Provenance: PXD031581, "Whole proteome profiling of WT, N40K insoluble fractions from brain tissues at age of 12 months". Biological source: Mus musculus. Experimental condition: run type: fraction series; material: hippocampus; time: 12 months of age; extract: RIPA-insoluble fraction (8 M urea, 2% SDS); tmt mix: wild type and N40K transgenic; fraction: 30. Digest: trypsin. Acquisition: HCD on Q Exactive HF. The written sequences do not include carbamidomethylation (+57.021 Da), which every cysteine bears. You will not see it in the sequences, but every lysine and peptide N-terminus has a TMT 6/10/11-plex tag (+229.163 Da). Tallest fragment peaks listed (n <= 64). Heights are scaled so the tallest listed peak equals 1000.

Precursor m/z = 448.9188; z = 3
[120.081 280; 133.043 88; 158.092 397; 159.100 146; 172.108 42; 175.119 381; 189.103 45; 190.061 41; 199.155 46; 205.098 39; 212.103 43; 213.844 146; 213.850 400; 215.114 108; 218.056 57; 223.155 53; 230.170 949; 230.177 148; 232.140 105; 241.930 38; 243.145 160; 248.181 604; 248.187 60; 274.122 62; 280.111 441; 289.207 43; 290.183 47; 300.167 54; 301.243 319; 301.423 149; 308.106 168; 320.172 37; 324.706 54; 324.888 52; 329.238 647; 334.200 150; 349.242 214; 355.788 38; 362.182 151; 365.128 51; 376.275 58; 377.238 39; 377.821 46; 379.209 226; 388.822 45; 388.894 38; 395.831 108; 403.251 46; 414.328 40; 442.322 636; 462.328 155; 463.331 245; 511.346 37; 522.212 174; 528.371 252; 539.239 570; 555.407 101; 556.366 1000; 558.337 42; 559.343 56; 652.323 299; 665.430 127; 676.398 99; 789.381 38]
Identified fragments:
* 175.119 = y1 +R
* 232.140 = y2 +G
* 379.209 = y3 +F
* 539.239 = y4 +C
* 652.323 = y5 +L
* 789.381 = y6 +H
* 329.238 = b1 +V
* 442.322 = b2 +L
* 556.366 = b3 +N
* 158.092 = y1-NH3
* 215.114 = y2-NH3
* 362.182 = y3-NH3
* 522.212 = y4-NH3
* 676.398 = b4-NH3
* 301.243 = a1
* 414.328 = a2
* 528.371 = a3
* 205.098 = internal FG
* 274.122 = internal LC
* 280.111 = internal CF-CO
* 308.106 = internal CF
* 365.128 = internal CFG
* 120.081 = imm(F)
* 133.043 = imm(C(cam))
* 230.170 = tag ion
Matches:
#1 VLNHLCFGR (confidence 99%)
Calculated monoisotopic mass: 1343.7335 Da | Mass error: +0.8 ppm | Bonds covered: 8 of 8 | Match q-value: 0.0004 | Protein match: DAN domain family member 5 (Dand5, Q76LW6) | Location: 116-124 | Precursor neutral mass: 1343.735 Da | Stretches of unproven order: none